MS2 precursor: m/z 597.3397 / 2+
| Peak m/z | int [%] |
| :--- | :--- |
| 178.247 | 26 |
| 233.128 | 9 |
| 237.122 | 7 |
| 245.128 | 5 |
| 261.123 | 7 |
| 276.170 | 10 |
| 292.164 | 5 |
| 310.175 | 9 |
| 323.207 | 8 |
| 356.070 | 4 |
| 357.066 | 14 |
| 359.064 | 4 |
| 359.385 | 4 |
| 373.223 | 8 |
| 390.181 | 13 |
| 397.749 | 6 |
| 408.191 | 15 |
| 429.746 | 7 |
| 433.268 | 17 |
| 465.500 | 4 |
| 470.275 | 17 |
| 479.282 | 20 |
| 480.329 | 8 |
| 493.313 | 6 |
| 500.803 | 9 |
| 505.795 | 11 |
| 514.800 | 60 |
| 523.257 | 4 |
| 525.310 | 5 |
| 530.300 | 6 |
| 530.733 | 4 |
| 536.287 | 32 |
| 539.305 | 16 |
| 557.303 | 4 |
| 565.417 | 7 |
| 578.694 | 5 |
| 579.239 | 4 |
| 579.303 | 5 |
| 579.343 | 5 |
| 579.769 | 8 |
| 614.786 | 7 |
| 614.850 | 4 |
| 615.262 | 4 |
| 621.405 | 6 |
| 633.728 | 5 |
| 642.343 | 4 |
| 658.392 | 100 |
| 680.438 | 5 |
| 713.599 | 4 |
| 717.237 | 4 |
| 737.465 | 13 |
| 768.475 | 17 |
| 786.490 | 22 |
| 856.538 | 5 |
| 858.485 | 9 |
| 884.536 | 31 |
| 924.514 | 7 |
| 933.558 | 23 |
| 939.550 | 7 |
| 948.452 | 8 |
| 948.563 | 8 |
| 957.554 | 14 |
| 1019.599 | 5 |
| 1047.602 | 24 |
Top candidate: YPFKPPKVAF (99%)
Mods: none
Chemical formula: C62H88N12O12
Precursor error: +0.3 ppm
Bonds covered: 6 of 9
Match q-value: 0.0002
Precursor neutral mass: 1192.665 Da
Order not fixed by the main ion series: Y1-P2, P5-K7
Fragment assignments: a2 (233.128); y2 (237.122); internal-PF (245.128); b2 (261.123); internal-FK (276.170); internal-KPP (323.207); internal-PFK (373.223); b3-H2O (390.181); b3 (408.191); b7^2+ (429.746); b8-H2O^2+ (470.275); b8^2+ (479.282); internal-PPKVA (493.313); b9-H2O^2+ (505.795); b9^2+ (514.800); b4 (536.287); y6 (658.392); y7 (786.490); b7 (858.485); y8 (933.558); b8-H2O (939.550); b8 (957.554)
Another precursor seems to contribute: RLPLISGFYK, 2+, precursor 597.36. Ions: y2 (310.175); b4 (480.329); b7 (737.465); b8 (884.536); y8 (924.514); b9 (1047.602)

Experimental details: Sample source (organism): Homo sapiens. Recorded for this sample: material: CD34-enriched hematopoietic progenitor cells from mobilized blood; clinical group: benign (no hematological malignancy); extract: HLA class I peptides (W6/32 immunoaffinity); method: nano-LC-MS/MS, Orbitrap Fusion Lumos, CID, positive. Peptides analyzed as is, no protease digest. Fragmentation type: CID.